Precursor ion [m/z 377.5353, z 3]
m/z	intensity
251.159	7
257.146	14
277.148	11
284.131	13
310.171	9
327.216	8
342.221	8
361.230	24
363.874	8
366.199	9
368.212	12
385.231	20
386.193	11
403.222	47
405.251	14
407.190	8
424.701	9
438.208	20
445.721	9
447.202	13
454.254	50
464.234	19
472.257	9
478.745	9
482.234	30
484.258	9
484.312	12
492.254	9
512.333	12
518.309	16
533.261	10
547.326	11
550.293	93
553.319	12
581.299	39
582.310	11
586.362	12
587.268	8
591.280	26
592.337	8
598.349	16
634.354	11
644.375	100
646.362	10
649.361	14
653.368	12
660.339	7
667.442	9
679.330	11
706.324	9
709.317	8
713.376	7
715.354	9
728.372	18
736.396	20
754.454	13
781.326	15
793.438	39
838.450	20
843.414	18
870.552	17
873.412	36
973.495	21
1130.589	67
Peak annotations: 403.222: y3 +RDL; 550.293: y4 +F; 649.361: y5 +V; 482.234: b5; 581.299: b6 +V; 728.372: b7 +F; 386.193: y3-NH3; 533.261: y4-NH3; 1130.589: precursor; 582.310: b6 iso1
Assignment: HSVGTVFRDL
Estimated confidence: 0.50
Also possible: HRTSVFDRL (0.15); something unlisted (0.35)
Measured neutral mass: 1129.584 Da

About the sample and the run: Biological source: Homo sapiens. The study maps the HLA class I immunopeptidome of mesothelioma to find candidate vaccine antigens such as cancer-testis antigens, endogenous retrovirus peptides and modified peptides. This deposit holds four pleural effusion cell samples, one per patient with epithelioid mesothelioma, each analysed once; there is no control group. Sample details: material: pleural effusion cells; clinical group: epithelioid malignant pleural mesothelioma; extract: HLA class I peptides (W6/32 immunoprecipitation). Which protease was used? None; the peptides were measured undigested. Instrument = Bruker Daltonics timsTOF series.